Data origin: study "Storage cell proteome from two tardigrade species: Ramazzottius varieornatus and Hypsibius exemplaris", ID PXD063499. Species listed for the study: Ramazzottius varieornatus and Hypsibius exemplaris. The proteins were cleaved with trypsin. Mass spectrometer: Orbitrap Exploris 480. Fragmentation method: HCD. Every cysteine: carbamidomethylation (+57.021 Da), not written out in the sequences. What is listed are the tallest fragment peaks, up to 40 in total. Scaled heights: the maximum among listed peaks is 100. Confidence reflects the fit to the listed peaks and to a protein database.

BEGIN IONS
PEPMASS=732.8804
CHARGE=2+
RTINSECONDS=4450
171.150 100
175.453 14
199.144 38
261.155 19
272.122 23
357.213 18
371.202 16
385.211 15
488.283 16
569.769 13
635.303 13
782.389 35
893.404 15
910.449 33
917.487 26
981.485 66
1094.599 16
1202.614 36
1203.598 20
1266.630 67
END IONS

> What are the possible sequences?
VVGDLAQFM[Oxidation]VQNK
Match probability: 99%

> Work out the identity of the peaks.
{"y2+": 261.155, "y4+": 488.283, "y6+": 782.389, "y7+": 910.449, "y8+": 981.485, "y11+": 1266.630, "b2+": 199.144, "y3-H2O+": 371.202, "y8-CH4SO+": 917.487, "y11-CH4SO+": 1202.614, "a2+": 171.150, "int(VGDL)": 385.211}